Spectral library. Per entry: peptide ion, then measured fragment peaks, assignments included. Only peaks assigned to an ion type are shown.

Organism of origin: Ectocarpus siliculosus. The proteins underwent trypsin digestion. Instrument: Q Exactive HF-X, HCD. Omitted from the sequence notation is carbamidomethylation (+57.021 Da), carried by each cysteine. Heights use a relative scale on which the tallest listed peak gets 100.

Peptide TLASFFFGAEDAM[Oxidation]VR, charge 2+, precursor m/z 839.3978
[
(215.139 100) <b2>
(187.144 100) <a2>
(120.081 80) <imm F>
(864.387 78) <y8>
(1011.455 64) <y9>
(1158.526 49) <y10>
(947.458 48) <y9-CH4SO>
(1094.526 44) <y10-CH4SO>
(175.119 32) <y1>
(286.178 27) <b3>
(492.262 23) <y4>
(807.369 19) <y7>
(355.199 18) <b4-H2O>
(1463.682 18) <y13>
(736.326 18) <y6>
(502.269 17) <b5-H2O>
(607.295 16) <y5>
(1392.645 16) <y12>
(1305.592 16) <y11>
]
Match confidence: confident